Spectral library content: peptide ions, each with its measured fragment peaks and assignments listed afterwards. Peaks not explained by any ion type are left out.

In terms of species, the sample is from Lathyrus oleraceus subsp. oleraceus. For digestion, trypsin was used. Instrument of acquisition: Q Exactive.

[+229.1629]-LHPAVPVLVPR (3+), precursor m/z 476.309
```text
110.071, 196 Imm-H
112.087, 23 Imm-R-NH3
141.102, 61 int. PA-CO
169.097, 107 int. PA
169.134, 234 int. VP-CO
175.119, 169 y1
197.128, 225 int. VP
213.160, 21 int. VL
230.170, 390 tag ion
240.660, 76 b2 2+
255.145, 171 y2-NH3
272.171, 113 y2
315.259, 135 a1
343.254, 398 b1
371.240, 46 y3
409.281, 65 int. VPVL
452.319, 128 a2
480.313, 1000 b2
484.324, 233 y4
577.367, 135 b3
583.393, 136 y5
620.410, 80 a4
648.404, 168 b4
680.445, 434 y6
```
Estimated probability: 0.99

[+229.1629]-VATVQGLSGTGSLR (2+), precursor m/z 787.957
```text
112.087, 61 Imm-R-NH3
158.092, 71 y1-NH3
175.119, 261 y1
230.170, 1000 tag ion
271.177, 61 y2-NH3
288.202, 86 y2
301.244, 386 a1
329.239, 376 b1
372.281, 68 a2
400.275, 246 b2
501.324, 350 b3
590.326, 83 y6
600.393, 151 b4
728.451, 126 b5
785.474, 199 b6
847.470, 172 y9
958.492, 101 y10-NH3
975.517, 125 y10
1175.636, 163 y12
1246.672, 464 y13
```
Estimated probability: 0.99

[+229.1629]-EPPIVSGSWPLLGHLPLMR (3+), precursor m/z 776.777
```text
110.072, 272 Imm-H
159.092, 1000 Imm-W
175.119, 179 y1
183.149, 352 int. PI-CO
195.087, 169 int. GH
211.144, 326 int. PI
223.155, 69 int. HL-CO
230.170, 732 tag ion
251.150, 71 int. HL
289.133, 62 y2-NH3
308.172, 224 int. LGH
308.197, 110 int. PPI
331.218, 181 a1
359.213, 509 b1
407.266, 146 int. PPIV
421.257, 82 int. LLGH
456.266, 393 b2
499.269, 118 y4-NH3
516.297, 498 y4
518.309, 202 int. PLLGH
553.319, 202 b3
629.379, 161 y5
631.393, 199 int. PLLGHL
638.407, 216 a4
666.402, 802 b4
765.473, 237 b5
766.439, 100 y6
823.460, 332 y7
909.528, 83 b7
936.545, 301 y8
968.562, 122 a8
978.545, 194 b8-H2O
996.556, 303 b8
1049.624, 173 y9
1146.682, 502 y10
1164.629, 128 b9-H2O
```
Estimated probability: 0.99